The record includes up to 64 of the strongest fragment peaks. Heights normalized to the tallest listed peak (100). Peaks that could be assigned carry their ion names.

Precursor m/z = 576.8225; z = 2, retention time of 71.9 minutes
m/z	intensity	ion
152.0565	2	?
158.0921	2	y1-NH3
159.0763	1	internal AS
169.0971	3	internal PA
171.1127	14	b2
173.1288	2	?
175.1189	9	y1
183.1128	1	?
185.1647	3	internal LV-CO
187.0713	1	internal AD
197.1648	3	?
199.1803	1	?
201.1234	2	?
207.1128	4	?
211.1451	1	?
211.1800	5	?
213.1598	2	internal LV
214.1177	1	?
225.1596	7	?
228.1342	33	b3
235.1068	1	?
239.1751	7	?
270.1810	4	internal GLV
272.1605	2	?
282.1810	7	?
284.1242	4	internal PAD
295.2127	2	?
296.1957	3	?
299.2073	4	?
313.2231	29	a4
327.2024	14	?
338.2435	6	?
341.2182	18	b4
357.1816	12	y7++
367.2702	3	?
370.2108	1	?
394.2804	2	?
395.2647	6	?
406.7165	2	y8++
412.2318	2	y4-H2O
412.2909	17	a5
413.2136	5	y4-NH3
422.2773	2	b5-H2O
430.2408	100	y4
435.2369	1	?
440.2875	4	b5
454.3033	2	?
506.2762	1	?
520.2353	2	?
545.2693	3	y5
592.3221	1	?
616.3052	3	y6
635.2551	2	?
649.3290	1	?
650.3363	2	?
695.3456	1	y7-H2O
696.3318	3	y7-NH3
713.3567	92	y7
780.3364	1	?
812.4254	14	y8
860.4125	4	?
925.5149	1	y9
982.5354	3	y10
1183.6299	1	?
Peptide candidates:
1. GLGLVPADPASR [99%]
Modified residues: none
Calculated mass: 1151.6299 Da
Source protein: Maleylacetoacetate isomerase (hmgC, Q5LVM1)
Protein positions: 80-91
Residues the ladder does not order: G1-L2, P9-S11

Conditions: Species in the dataset: Alteromonas macleodii and Ruegeria pomeroyi DSS-3. Recorded for this sample: strain: DSS-3; material: cells; medium: glucose + acetate. Protein cleavage by trypsin. Mass spectrometer used: Orbitrap Fusion.